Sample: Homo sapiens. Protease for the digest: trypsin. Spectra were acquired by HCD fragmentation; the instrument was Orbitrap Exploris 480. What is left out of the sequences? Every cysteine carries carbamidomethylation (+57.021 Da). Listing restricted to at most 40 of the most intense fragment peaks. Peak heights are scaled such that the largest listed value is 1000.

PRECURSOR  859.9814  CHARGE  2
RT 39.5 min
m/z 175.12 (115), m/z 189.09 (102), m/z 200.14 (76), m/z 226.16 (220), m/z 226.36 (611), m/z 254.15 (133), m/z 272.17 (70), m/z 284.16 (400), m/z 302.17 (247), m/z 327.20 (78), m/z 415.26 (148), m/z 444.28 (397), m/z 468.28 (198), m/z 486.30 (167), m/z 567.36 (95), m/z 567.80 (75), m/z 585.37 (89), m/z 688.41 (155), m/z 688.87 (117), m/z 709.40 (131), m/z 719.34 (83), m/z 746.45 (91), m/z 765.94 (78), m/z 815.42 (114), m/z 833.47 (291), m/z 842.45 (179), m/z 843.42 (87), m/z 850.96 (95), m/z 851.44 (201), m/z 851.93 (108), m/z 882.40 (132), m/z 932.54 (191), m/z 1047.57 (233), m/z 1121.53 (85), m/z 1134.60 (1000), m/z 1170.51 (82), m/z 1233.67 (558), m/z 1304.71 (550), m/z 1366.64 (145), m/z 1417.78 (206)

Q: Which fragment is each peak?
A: 189.09 = b2; 226.16 = int KP; 284.16 = b3-H2O; 302.17 = b3; 415.26 = b4; 444.28 = y4; 468.28 = b5-H2O; 486.30 = b5; 567.80 = y11++; 585.37 = b6; 709.40 = y14++; 746.45 = y7; 765.94 = y15++; 833.47 = y8; 932.54 = y9; 1047.57 = y10; 1134.60 = y11; 1233.67 = y12; 1304.71 = y13; 1417.78 = y14

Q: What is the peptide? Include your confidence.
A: TSILAVSDVSSSKPSIK - almost certain, 99%

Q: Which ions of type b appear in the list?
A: b2, b3, b4, b5 and b6.

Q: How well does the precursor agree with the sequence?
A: The calculated value is m/z 859.9804, and the resulting error is +1.2 ppm.

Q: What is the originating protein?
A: Zinc finger protein 638 (ZNF638, Q14966), residues 1379 to 1395.